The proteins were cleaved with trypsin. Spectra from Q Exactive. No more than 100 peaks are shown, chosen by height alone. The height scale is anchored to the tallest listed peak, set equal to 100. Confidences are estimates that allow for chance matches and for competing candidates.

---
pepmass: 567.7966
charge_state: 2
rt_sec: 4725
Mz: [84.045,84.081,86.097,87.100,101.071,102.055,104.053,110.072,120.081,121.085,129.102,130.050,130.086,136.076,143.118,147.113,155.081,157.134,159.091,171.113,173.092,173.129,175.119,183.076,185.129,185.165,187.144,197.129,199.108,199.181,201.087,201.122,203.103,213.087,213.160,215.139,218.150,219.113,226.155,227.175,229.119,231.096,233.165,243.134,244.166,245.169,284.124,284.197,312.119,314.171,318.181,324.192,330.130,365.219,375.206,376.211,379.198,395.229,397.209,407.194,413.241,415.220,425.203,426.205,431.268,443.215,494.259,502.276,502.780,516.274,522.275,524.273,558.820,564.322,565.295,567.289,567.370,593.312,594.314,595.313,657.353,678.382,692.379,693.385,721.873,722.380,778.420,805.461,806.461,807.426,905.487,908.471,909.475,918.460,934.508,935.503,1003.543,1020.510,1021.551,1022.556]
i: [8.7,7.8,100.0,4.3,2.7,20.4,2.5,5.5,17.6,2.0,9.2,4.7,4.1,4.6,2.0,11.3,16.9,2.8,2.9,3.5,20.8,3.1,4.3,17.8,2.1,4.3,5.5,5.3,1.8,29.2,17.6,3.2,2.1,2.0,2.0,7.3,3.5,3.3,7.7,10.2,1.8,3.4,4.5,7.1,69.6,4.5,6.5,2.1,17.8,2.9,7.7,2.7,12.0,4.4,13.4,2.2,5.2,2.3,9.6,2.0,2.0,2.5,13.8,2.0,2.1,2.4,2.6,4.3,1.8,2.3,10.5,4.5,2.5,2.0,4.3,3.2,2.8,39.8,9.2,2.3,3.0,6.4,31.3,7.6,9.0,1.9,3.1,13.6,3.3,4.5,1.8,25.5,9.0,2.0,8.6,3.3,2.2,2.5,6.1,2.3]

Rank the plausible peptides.
EAELVAFMPK [confident, 99%]

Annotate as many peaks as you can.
[(84.045, "immonium E-18"), (84.081, "immonium K-17"), (86.097, "immonium L/I"), (87.100, "immonium L/I iso1"), (102.055, "a1"), (104.053, "immonium M"), (120.081, "immonium F"), (121.085, "immonium F iso1"), (129.102, "y1-18"), (130.086, "y1-17"), (143.118, "VA-28 internal"), (147.113, "y1"), (171.113, "VA internal"), (173.092, "a2"), (183.076, "b2-18"), (185.165, "LV-28 internal"), (201.087, "b2"), (213.160, "LV internal"), (215.139, "EL-28 internal"), (219.113, "AF internal"), (226.155, "y2-18"), (243.134, "EL internal"), (244.166, "y2"), (245.169, "y2 iso1"), (284.197, "LVA internal"), (312.119, "b3-18"), (314.171, "AEL internal"), (318.181, "VAF internal"), (330.130, "b3"), (375.206, "y3"), (376.211, "y3 iso1"), (413.241, "AELV internal"), (415.220, "a4"), (425.203, "b4-18"), (426.205, "b4-18 iso1"), (431.268, "LVAF internal"), (443.215, "b4"), (522.275, "y4"), (524.273, "b5-18"), (593.312, "y5"), (594.314, "y5 iso1"), (595.313, "y5 iso2"), (692.379, "y6"), (693.385, "y6 iso1"), (805.461, "y7"), (806.461, "y7 iso1"), (934.508, "y8"), (935.503, "y8 iso1")]

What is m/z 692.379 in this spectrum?
Identity of m/z 692.379: y6 - the last 6 residues (VAFMPK), charge 1+.

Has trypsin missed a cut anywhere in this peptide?
None.

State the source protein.
propionyl-CoA carboxylase (F7D13_03330, A0ABX6EE67, Methylocystis rosea), residues 584 to 593; the same sequence is also encoded elsewhere (other genes: 1).